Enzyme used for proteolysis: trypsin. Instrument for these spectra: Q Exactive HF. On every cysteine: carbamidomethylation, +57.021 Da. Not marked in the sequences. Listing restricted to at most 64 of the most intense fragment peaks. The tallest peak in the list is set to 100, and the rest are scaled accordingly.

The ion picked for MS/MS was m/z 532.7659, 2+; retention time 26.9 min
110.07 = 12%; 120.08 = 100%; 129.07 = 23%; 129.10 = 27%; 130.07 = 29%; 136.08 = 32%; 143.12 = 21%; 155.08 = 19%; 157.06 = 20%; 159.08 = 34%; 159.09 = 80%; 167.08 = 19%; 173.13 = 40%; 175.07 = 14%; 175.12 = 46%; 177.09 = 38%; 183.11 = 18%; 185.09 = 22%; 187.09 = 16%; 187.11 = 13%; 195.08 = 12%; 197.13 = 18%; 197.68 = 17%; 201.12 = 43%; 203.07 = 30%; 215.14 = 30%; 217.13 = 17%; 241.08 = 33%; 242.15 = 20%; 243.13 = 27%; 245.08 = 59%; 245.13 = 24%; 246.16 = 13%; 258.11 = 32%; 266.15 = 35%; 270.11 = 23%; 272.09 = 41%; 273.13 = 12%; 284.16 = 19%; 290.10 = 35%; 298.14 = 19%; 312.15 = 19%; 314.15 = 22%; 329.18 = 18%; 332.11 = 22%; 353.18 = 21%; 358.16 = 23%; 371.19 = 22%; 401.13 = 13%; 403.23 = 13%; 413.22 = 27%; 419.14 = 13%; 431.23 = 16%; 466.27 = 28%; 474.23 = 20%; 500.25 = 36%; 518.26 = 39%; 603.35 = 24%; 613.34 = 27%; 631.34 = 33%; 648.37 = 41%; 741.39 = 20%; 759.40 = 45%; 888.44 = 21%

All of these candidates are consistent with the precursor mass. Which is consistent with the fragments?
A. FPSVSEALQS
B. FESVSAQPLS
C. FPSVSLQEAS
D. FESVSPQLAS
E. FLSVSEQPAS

Candidate C, FPSVSLQEAS.

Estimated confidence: 99%
Peaks accounted for: 120.08 is immonium F, 159.08 is y2-H2O, 177.09 is y2, 217.13 is a2, 245.13 is b2, 266.15 is internal PSV-H2O, 284.16 is internal PSV, 314.15 is b3-H2O, 329.18 is internal SLQ, 353.18 is internal LQE-H2O, 371.19 is internal LQE, 403.23 is a4, 413.22 is b4-H2O, 431.23 is b4, 500.25 is b5-H2O, 518.26 is b5, 603.35 is a6, 613.34 is b6-H2O, 631.34 is b6, 741.39 is b7-H2O, 759.40 is b7, 888.44 is b8